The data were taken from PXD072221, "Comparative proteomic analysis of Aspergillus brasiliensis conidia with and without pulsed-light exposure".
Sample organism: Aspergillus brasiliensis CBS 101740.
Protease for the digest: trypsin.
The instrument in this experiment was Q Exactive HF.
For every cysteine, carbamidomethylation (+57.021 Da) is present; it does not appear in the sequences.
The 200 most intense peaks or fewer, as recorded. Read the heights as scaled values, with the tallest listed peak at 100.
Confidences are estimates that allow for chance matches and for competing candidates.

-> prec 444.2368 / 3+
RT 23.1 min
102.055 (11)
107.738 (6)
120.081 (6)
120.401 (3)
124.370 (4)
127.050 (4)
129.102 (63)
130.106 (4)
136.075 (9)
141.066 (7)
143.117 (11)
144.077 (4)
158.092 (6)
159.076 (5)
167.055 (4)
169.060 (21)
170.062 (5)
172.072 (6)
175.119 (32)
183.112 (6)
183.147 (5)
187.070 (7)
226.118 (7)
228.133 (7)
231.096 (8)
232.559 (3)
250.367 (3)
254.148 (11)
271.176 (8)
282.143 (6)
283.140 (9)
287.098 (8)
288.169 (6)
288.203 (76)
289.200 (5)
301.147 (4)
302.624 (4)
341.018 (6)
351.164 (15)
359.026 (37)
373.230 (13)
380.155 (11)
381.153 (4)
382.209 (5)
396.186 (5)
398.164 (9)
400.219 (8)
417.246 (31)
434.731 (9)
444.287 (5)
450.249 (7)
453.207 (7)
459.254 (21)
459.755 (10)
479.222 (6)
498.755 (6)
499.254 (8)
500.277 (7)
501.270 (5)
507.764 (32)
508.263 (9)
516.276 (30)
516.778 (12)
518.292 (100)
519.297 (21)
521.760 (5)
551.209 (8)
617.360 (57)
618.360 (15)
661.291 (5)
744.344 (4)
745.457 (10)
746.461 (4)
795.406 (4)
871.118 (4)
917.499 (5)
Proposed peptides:
- EGLNGDKVTEIR | secure, 99%
Modifications: none; Matched intensity: 65%; Bonds covered: 9 of 11; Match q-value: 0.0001; Source protein: Nephrocystin 3-like N-terminal domain-containing protein (ASPBRDRAFT_211648, A0A1L9U3L0); Position in protein: 257-268; Organism: Aspergillus brasiliensis; Observed mass: 1329.689 Da
Assignments: 175.119 is y1, 288.203 is y2, 417.246 is y3, 518.292 is y4, 617.360 is y5, 745.457 is y6, 373.230 is y6++, 917.499 is y8, 459.254 is y8++, 516.276 is y9++, 187.070 is b2, 158.092 is y1-NH3, 271.176 is y2-NH3, 400.219 is y3-NH3, 500.277 is y4-H2O, 501.270 is y4-NH3, 450.249 is y8-H2O++, 507.764 is y9-NH3++, 169.060 is b2-H2O, 282.143 is b3-H2O, 396.186 is b4-H2O, 453.207 is b5-H2O, 102.055 is a1, 159.076 is a2, 144.077 is int(NG-CO), 172.072 is int(NG), 228.133 is int(LN), 231.096 is int(TE), 287.098 is int(NGD), 301.147 is int(GDK), 170.062 is b2-H2O isotope, 459.755 is y8++ isotope, 508.263 is y9-NH3++ isotope, 516.778 is y9++ isotope, 519.297 is y4 isotope, 618.360 is y5 isotope, 746.461 is y6 isotope